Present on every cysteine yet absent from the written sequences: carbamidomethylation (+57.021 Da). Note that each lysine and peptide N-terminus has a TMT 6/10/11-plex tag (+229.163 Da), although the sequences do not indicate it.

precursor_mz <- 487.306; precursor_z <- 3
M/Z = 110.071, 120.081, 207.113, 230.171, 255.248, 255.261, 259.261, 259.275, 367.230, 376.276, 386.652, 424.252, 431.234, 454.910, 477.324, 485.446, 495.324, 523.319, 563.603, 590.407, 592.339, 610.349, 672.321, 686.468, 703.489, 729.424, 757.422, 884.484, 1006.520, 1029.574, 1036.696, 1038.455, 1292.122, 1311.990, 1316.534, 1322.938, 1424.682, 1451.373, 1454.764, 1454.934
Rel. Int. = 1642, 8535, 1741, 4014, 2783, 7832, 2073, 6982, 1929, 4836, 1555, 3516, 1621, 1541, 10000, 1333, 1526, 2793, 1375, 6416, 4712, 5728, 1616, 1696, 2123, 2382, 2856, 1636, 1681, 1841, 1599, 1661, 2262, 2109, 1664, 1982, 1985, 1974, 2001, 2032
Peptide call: HGVSFLITK - almost certain, 99%
Mods: only the fixed ones
Molecular formula: C63[13C]8H116N14[15N]2O16
Theoretical neutral mass: 1458.8964 Da
Matched intensity: 54%
Backbone bonds with an ion: 8 of 8
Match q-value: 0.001
From protein: Clathrin heavy chain (MGAL_10B026917, A0A8B6GYC9)
Protein positions: 276-284
Protein's organism: Mytilus galloprovincialis
Neutral mass: 1458.896 Da
Residues the ladder does not order: none
Annotated peaks:
m/z 110.071: immonium H
m/z 120.081: immonium F
m/z 230.171: tag ion
m/z 367.230: b1
m/z 376.276: y1
m/z 424.252: b2
m/z 477.324: y2
m/z 495.324: a3
m/z 523.319: b3
m/z 590.407: y3
m/z 592.339: b4-18
m/z 610.349: b4
m/z 686.468: y4-17
m/z 703.489: y4
m/z 729.424: a5
m/z 757.422: b5

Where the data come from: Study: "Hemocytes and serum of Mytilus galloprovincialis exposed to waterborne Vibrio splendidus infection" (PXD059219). Sample: Mytilus galloprovincialis. Sample details: run type: fraction series; material: hemocytes; tmt mix: 5 control and 5 Vibrio splendidus infected pools; fraction: high pH fraction 8. Enzymatic digestion was performed using trypsin. Acquired on LTQ Orbitrap Elite.